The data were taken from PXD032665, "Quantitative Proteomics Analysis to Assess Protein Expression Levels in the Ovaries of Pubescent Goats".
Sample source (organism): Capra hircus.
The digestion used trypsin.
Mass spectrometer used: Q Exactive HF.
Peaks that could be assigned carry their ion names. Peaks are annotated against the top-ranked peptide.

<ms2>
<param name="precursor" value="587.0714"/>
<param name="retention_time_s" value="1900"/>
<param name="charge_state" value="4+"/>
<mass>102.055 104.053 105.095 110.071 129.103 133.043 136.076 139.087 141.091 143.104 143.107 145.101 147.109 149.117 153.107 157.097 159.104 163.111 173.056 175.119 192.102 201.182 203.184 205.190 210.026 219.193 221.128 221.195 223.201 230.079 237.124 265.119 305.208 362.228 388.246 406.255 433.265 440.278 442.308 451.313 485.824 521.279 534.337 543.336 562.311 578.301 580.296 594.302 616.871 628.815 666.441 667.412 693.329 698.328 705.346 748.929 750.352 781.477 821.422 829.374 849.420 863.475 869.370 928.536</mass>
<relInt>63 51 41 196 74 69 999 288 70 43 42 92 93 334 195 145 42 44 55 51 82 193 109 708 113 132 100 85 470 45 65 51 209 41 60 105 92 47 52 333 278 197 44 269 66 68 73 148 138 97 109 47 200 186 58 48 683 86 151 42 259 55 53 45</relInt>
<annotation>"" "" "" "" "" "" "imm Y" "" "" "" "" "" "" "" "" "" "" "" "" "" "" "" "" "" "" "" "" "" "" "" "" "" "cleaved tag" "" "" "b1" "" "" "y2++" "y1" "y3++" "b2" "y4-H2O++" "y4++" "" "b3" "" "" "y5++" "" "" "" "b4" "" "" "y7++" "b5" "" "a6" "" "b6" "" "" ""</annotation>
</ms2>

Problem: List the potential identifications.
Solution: [iTRAQ8plex]-TDGDGVYTFN[Deamidated]SK[iTRAQ8plex]K[iTRAQ8plex]
Match confidence: 99%
Close rivals: none in contention

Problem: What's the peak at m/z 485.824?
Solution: Identity of m/z 485.824: y3++ - the last 3 residues (SKK), charge 2+.

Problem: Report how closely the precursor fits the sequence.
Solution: The theoretical m/z is 587.0742, which gives an error of -4.8 ppm.